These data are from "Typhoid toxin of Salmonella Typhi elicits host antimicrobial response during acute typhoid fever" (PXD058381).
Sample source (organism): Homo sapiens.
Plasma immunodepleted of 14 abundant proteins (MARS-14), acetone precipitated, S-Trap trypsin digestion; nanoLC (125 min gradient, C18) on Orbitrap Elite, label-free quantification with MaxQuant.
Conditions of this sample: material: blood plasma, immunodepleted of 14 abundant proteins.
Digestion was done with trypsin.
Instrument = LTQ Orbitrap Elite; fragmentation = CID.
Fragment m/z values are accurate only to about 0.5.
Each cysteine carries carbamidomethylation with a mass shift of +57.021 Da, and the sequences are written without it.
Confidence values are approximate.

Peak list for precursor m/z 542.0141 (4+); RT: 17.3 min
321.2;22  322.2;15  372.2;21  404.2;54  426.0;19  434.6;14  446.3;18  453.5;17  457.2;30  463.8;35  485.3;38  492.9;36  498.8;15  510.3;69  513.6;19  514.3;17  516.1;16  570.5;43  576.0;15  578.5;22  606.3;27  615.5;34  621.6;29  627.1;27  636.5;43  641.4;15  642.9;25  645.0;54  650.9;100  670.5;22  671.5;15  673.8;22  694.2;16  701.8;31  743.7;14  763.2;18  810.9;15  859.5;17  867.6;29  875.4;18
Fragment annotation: 321.2 y3, 457.2 b8++, 570.5 y10++, 621.6 y16+++, 627.1 y11++, 636.5 y6, 673.8 b18+++, 701.8 b12++, 867.6 y15++, 875.4 y8-NH3
Peptide matches:
1. DTSKVMNHICSKQDSISSK [very strong, 99%]
Modifications: only the fixed ones; Formula: C87H149N27O33S2; Error: +0.9 ppm; Share of listed intensity explained: 27%; Bond coverage: 8 of 18; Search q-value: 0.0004; Organism: Homo sapiens; Neutral mass: 2164.027 Da; Residues the ladder does not order: D1-S3, V5-H8, C10-K12, D14-I16